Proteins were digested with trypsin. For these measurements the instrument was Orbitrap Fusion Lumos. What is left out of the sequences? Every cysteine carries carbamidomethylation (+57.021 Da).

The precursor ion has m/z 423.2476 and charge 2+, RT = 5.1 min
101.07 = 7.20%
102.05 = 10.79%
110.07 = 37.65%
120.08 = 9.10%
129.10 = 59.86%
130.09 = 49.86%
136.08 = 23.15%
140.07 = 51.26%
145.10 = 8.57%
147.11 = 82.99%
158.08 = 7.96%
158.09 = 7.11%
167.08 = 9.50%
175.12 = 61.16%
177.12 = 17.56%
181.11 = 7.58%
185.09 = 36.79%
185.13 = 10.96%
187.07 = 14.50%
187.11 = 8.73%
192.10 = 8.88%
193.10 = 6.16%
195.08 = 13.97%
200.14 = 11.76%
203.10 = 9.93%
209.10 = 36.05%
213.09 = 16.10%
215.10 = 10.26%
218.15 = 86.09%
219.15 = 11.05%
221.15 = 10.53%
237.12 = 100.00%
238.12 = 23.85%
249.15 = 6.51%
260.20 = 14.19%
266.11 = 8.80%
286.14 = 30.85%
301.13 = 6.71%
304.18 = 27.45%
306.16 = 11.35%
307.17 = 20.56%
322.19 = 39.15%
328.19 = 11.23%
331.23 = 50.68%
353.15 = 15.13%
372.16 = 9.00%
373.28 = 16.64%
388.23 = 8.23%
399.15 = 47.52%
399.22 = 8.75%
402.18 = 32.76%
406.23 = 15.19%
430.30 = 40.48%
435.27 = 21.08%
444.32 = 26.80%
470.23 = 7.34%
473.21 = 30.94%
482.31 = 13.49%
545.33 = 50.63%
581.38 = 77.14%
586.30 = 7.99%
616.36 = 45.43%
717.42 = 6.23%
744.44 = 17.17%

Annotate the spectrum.
immonium H: 110.07
y(1)-H2O+: 129.10
y(1)-NH3+: 130.09
immonium Y: 136.08
y(1)+: 147.11
a(2)+: 237.12
y(2)+: 260.20
int. HAL: 322.19
int. YHA: 372.16
y(3)+: 373.28
b(3)+: 402.18
int. HALL: 435.27
y(4)+: 444.32
b(4)+: 473.21
y(5)+: 581.38
b(5)+: 586.30
y(6)+: 744.44

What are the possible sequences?
TYHALLK
Certainty: 99%

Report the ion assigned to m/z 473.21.
At m/z 473.21: b(4)+, corresponding to the first 4 residues (TYHA), charge 1+.

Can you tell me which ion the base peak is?
Ion a(2)+ is the peak at m/z 237.12: the first 2 residues (TY), charge 1+, minus CO.